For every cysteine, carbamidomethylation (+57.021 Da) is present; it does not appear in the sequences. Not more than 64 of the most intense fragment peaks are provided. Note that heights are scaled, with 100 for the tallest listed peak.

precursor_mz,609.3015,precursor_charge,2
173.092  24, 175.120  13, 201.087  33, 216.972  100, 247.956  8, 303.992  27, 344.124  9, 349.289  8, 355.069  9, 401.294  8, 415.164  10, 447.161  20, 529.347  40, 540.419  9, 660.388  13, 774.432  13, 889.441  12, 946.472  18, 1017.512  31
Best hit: AEAGDNMGALIR
Posterior probability: 0.99
Chemical formula: C49H84N16O18S
Monoisotopic mass: 1216.5870 Da
Error: +1.2 ppm
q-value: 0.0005
Protein match: Elongation factor Tu (tufm, Q5BJ17)
Taxon: Danio rerio
Order taken from the database: A1-E2, G8-A9
Peak labels: a2 at 173.09, y1 at 175.12, b2 at 201.09, y3 at 401.29, y5 at 529.35, y6 at 660.39, y7 at 774.43, y8 at 889.44, y9 at 946.47, y10 at 1017.51

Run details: The sample was obtained from Danio rerio. Recorded for this sample: material: photoreceptor outer segments (retina); genotype: wild type sibling; time: adult, 5 months; extract: sucrose gradient enriched outer segments. The peptides come from proteins digested with trypsin. Setup: Q Exactive HF, HCD.